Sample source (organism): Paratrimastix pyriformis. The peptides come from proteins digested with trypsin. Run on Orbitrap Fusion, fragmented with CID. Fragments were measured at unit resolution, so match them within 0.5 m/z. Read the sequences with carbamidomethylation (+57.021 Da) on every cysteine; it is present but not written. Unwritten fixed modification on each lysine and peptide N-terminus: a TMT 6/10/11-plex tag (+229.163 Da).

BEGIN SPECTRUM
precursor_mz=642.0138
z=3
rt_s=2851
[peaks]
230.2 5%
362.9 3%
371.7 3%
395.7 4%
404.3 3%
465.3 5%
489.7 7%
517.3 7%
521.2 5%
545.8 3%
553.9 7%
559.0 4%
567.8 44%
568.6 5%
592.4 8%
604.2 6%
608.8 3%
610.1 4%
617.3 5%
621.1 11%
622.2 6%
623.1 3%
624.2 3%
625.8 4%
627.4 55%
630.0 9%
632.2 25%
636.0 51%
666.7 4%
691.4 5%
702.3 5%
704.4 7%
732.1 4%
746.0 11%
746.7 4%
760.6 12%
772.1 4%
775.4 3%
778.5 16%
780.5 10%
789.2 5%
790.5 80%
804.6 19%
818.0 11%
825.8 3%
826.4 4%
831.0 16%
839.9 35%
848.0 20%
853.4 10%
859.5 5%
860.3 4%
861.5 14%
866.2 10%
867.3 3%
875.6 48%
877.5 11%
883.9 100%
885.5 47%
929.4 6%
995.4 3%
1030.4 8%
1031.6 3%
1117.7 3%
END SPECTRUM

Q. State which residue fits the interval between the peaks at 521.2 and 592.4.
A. Here the gap is 71.2, a match for alanine (A) with its residue mass of 71.0.

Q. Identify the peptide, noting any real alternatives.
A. SSLSSSVTRPTASSTAR [0.99]

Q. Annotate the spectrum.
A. 395.7 (y8++), 404.3 (b2), 517.3 (b3), 521.2 (y5), 567.8 (b9++), 592.4 (y6), 636.0 (p-H2O+++), 691.4 (b5), 704.4 (y14++), 746.0 (b13++), 778.5 (b6), 780.5 (b14-H2O++), 790.5 (y8), 804.6 (y16++), 831.0 (b15-H2O++), 839.9 (b15++), 859.5 (b7-H2O), 875.6 (b16++), 877.5 (b7)

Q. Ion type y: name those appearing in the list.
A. y5, y6, y8, y14 and y16.

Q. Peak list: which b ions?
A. b2, b3, b5, b6, b7, b9, b13, b15 and b16.